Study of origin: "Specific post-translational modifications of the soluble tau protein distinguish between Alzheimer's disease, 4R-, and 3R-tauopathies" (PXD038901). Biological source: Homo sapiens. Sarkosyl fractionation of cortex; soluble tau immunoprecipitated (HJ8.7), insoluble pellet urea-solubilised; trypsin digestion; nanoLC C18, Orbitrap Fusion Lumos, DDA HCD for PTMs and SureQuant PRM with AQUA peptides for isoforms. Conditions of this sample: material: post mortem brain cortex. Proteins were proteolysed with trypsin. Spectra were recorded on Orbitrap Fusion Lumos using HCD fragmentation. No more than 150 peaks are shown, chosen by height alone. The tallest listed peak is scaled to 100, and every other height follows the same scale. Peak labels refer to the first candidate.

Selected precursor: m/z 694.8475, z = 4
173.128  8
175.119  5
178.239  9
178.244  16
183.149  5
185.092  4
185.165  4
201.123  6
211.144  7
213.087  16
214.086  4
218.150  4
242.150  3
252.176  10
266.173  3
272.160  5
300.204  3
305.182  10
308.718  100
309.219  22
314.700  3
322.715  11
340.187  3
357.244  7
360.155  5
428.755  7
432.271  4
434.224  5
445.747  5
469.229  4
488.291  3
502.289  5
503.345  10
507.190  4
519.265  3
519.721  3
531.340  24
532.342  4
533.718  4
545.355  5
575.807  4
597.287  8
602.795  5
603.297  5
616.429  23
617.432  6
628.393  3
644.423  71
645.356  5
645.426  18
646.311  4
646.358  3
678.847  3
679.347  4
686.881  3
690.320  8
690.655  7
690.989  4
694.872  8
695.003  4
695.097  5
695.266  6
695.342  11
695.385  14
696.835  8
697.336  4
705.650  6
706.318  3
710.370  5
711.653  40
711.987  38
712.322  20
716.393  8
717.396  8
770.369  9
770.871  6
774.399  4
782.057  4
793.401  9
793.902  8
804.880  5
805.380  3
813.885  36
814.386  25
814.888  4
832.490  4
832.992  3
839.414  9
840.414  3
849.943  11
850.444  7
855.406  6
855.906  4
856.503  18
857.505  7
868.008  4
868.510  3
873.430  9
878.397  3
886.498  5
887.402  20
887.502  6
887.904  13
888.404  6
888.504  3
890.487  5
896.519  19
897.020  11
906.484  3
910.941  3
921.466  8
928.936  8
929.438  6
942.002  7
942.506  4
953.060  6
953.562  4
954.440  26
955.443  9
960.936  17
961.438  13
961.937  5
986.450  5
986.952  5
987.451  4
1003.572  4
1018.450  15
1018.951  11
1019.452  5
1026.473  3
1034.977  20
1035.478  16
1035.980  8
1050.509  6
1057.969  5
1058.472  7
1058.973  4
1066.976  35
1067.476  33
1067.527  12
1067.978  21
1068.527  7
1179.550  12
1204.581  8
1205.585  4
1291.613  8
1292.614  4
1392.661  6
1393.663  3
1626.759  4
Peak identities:
183.149  internal IP-CO
185.092  internal PD-CO
201.123  y2-NH3
211.144  internal IP
213.087  internal PD
218.150  y2
266.173  b4²⁺
305.182  y3
322.715  b5²⁺
360.155  internal PDF
428.755  b7²⁺
432.271  b3
434.224  y4
502.289  b8²⁺
503.345  a4
507.190  internal PDFM[Oxidation]
531.340  b4
532.342  b4+i
575.807  b9²⁺
597.287  y5
602.795  y10²⁺
603.297  y10²⁺+i
616.429  a5
617.432  a5+i
644.423  b5
645.426  b5+i
646.311  y11²⁺
678.847  precursor-CH4SO⁴⁺
696.835  y12²⁺
697.336  y12²⁺+i
710.370  y6
711.653  y18³⁺
711.987  y18³⁺+i
712.322  y18³⁺+2i
770.369  y13²⁺
770.871  y13²⁺+i
804.880  y14-H2O²⁺
805.380  y14-H2O²⁺+i
813.885  y14²⁺
814.386  y14²⁺+i
814.888  y14²⁺+2i
839.414  y7
840.414  y7+i
855.406  y15-CH4SO²⁺
855.906  y15-CH4SO²⁺+i
856.503  b7
857.505  b7+i
878.397  y15-H2O²⁺
887.402  y15²⁺
887.904  y15²⁺+i
888.404  y15²⁺+2i
928.936  y16-CH4SO²⁺
929.438  y16-CH4SO²⁺+i
954.440  y8
955.443  y8+i
960.936  y16²⁺
961.438  y16²⁺+i
961.937  y16²⁺+2i
986.450  y17-CH4SO²⁺
986.952  y17-CH4SO²⁺+i
987.451  y17-CH4SO²⁺+2i
1003.572  b8
1018.450  y17²⁺
1018.951  y17²⁺+i
1019.452  y17²⁺+2i
1034.977  y18-CH4SO²⁺
1035.478  y18-CH4SO²⁺+i
1035.980  y18-CH4SO²⁺+2i
1057.969  y18-H2O²⁺
1058.472  y18-H2O²⁺+i
1058.973  y18-H2O²⁺+2i
1066.976  y18²⁺
1067.476  y18²⁺+i
1067.527  y9
1067.978  y18²⁺+2i
1068.527  y9+i
1204.581  y10
1205.585  y10+i
1291.613  y11
1292.614  y11+i
1392.661  y12
1393.663  y12+i
1626.759  y14
Sequences that fit:
1. RKFVIPDFM[Oxidation]SFTSHIDELYESAK, 99%
PTMs: oxidation on M9; Chemical formula: C127H190N30O38S; Monoisotopic mass: 2775.3578 Da; Error: +1.1 ppm; Matched intensity: 64%; Backbone bonds with an ion: 19 of 22; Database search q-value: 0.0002; Protein match: Glutaminase kidney isoform, mitochondrial (GLS, O94925); Taxon: Homo sapiens; Neutral mass: 2775.361 Da; Order not fixed by the main ion series: R1-F3, A22-K23